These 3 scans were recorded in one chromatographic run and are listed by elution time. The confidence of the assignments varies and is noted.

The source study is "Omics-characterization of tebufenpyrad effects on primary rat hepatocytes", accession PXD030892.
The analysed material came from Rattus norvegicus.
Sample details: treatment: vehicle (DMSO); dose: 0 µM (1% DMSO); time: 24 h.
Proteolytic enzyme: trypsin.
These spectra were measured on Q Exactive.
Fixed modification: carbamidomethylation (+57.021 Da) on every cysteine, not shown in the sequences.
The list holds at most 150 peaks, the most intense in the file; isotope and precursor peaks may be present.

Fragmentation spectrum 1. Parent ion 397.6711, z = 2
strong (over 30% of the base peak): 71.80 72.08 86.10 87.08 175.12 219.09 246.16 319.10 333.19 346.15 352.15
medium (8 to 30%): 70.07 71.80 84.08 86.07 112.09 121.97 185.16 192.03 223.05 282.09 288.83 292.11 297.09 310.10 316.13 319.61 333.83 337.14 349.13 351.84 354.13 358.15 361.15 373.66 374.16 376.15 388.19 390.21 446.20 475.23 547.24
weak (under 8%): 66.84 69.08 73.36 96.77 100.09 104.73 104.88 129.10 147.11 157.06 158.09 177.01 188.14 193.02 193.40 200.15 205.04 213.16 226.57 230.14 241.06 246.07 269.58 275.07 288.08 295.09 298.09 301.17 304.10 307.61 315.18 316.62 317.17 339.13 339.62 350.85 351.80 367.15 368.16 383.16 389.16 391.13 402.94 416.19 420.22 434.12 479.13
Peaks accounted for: nothing assigned
Proposed sequence: unidentified

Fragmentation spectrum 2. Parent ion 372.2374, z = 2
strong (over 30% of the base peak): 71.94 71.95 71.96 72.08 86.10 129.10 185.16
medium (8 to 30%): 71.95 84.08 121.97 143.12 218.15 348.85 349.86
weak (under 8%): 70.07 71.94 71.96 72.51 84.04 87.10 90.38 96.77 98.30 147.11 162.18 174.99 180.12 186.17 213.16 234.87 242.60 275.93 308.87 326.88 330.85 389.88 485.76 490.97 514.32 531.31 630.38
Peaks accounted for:
* 72.08 = immonium V
* 84.04 = immonium E-H2O
* 84.08 = immonium K-NH3
* 86.10 = immonium L/I
* 87.10 = immonium L/I+i
* 129.10 = y1-H2O
* 147.11 = y1
* 185.16 = a2
* 186.17 = a2+i
* 213.16 = b2
* 218.15 = y2
* 531.31 = y5
* 630.38 = y6
Proposed sequence: LVEIAAK (35%)

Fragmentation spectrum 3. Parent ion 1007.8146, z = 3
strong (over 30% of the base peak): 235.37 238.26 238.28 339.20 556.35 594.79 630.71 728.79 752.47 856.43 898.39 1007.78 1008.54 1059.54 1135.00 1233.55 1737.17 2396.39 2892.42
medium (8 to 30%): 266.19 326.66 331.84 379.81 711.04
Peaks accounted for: nothing assigned
Proposed sequence: no peptide assigned